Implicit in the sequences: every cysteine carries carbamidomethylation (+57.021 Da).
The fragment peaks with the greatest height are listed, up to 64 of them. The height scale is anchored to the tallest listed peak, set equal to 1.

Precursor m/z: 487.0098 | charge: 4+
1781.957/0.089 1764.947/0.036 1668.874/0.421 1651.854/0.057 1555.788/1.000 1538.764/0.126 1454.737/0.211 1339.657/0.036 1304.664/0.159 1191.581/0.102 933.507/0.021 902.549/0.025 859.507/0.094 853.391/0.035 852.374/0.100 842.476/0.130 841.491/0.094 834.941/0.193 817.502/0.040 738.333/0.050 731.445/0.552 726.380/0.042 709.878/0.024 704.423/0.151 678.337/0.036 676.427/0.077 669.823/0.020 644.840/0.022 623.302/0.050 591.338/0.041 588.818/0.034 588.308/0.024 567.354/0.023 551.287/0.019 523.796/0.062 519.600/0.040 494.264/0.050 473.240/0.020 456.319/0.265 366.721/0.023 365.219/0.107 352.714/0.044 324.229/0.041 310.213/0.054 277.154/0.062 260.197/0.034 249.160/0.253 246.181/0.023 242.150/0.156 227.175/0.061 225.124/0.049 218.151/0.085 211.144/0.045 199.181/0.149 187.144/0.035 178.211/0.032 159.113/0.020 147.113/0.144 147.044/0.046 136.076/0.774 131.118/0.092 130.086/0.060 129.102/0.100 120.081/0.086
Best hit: YLLTVRPHLNDEEFAK 0.99
Mods: none | Precursor mass error: -0.2 ppm | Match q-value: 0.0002 | From protein: Carnitine O-acetyltransferase (LOC113501564, A0A7E5WDR2) | Protein's organism: Trichoplusia ni | Measured neutral mass: 1944.010 Da
Peak identities: 1555.788 = y13+ | 136.076 = immonium Y | 1668.874 = y14+ | 249.160 = a2+ | 1454.737 = y12+ | 834.941 = y14++ | 199.181 = internal LL-CO | 147.113 = y1+ | 1538.764 = y13-NH3+ | 365.219 = y3+ | 129.102 = y1-H2O+ | 852.374 = y7+ | 1781.957 = y15+ | 120.081 = immonium F | 218.151 = y2+ | 277.154 = b2+ | 227.175 = internal LL | 130.086 = y1-NH3+ | 1651.854 = y14-NH3+ | 623.302 = y5+ | 494.264 = y4+ | 738.333 = y6+ | 726.380 = b12++ | 1764.947 = y15-NH3+ | 678.337 = y11++ | 669.823 = y11-NH3++

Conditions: Species in the dataset: Spodoptera frugiperda and Trichoplusia ni. Conditions of this sample: strain: High Five; material: cells; extract: tryptic peptides, high pH reversed-phase prefractionated; method: MaxQuant Andromeda peak list, HCD FTMS. The proteins were cleaved with trypsin. The software merged each recognised isotope cluster into one peak at charge 1.